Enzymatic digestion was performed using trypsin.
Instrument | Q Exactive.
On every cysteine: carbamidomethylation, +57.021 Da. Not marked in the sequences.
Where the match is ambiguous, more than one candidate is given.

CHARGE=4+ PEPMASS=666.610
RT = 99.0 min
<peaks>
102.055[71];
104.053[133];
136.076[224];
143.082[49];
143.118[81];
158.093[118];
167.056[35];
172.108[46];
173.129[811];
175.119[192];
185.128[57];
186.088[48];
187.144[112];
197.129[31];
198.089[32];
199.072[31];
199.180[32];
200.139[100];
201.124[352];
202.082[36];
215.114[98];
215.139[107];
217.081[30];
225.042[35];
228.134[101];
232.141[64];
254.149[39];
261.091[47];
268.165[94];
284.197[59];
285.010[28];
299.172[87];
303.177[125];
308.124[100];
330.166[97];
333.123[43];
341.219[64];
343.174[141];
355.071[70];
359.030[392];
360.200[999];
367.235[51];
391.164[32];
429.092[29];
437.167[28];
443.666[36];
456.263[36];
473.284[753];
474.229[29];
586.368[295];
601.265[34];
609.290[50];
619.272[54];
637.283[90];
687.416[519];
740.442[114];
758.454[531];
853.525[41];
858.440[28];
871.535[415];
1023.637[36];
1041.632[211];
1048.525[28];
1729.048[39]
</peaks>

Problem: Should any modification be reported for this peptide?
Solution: The answer is no.

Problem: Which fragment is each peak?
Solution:
175.119,y1
232.141,y2
303.177,y3
360.200,y4
473.284,y5
586.368,y6
687.416,y7
758.454,y8
871.535,y9
201.124,b2
330.166,b3
637.283,b6
1048.525,b10
158.093,y1-17
215.114,y2-17
343.174,y4-17
456.263,y5-17
740.442,y8-18
853.525,y9-18
1023.637,y11-18
619.272,b6-18
173.129,a2
609.290,a6
185.128,int. IA
186.088,int. AN
187.144,int. TL-28
197.129,int. TL-18
199.072,int. ES-18
200.139,int. NI-28
202.082,int. NS
215.139,int. TL
217.081,int. ES
228.134,int. NI
261.091,int. ME
284.197,int. LGI
299.172,int. IAN
308.124,int. SGY
333.123,int. NSM
437.167,int. ESGY
102.055,imm. E
104.053,imm. M
136.076,imm. Y

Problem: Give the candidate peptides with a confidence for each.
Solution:
  SLESGYIANINSMELGILATLLGAGR (99%)

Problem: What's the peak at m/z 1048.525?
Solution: m/z: 1048.525 | Ion: b10 | Description: the first 10 residues (SLESGYIANI), charge 1+

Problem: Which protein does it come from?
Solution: thymidine phosphorylase (FUT82_12420, A0AAE6IV10, Treponema phagedenis), residues 340 to 365.